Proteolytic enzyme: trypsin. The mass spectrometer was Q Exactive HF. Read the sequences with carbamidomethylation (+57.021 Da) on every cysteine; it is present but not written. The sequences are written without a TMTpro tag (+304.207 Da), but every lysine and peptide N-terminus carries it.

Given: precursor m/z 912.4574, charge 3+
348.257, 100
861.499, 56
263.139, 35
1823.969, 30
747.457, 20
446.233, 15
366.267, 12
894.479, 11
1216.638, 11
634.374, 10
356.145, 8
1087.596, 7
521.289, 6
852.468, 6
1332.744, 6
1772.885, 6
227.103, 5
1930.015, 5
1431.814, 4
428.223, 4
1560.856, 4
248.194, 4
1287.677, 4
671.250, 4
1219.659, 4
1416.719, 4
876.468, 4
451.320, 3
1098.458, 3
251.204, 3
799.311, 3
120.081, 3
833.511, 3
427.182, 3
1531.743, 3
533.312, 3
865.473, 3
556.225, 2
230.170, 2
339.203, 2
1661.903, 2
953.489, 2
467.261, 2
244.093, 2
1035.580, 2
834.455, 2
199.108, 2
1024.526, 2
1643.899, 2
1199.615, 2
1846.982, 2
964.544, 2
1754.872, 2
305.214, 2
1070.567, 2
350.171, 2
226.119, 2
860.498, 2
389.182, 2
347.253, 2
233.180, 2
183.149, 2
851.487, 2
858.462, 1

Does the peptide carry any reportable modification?
None to report.

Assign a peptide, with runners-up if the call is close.
TDLLNPEEAEDQLADIASVGSPF
Reliability: near certain

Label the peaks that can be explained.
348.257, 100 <none>
861.499, 56 <b5>
263.139, 35 <y2>
1823.969, 30 <none>
747.457, 20 <b4>
446.233, 15 <none>
366.267, 12 <none>
894.479, 11 <none>
1216.638, 11 <b8>
634.374, 10 <b3>
356.145, 8 <int. PEE>
1087.596, 7 <b7>
521.289, 6 <b2>
852.468, 6 <none>
1332.744, 6 <none>
1772.885, 6 <b13>
227.103, 5 <none>
1930.015, 5 <none>
1431.814, 4 <none>
428.223, 4 <none>
1560.856, 4 <none>
248.194, 4 <none>
1287.677, 4 <b9>
671.250, 4 <int. PEEAED>
1219.659, 4 <none>
1416.719, 4 <b10>
876.468, 4 <none>
451.320, 3 <none>
1098.458, 3 <none>
251.204, 3 <none>
799.311, 3 <none>
120.081, 3 <imm(F)>
833.511, 3 <none>
427.182, 3 <int. PEEA>
1531.743, 3 <b11>
533.312, 3 <none>
865.473, 3 <none>
556.225, 2 <int. PEEAE>
230.170, 2 <none>
339.203, 2 <none>
1661.903, 2 <none>
953.489, 2 <none>
467.261, 2 <none>
244.093, 2 <none>
1035.580, 2 <none>
834.455, 2 <none>
199.108, 2 <none>
1024.526, 2 <none>
1643.899, 2 <none>
1199.615, 2 <b8-NH3>
1846.982, 2 <none>
964.544, 2 <none>
1754.872, 2 <b13-H2O>
305.214, 2 <intact tag>
1070.567, 2 <b7-NH3>
350.171, 2 <y3>
226.119, 2 <none>
860.498, 2 <none>
389.182, 2 <y4-H2O>
347.253, 2 <none>
233.180, 2 <none>
183.149, 2 <none>
851.487, 2 <none>
858.462, 1 <none>

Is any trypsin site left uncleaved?
No site was missed.

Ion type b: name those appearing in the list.
b2, b3, b4, b5, b7, b8, b9, b10, b11 and b13.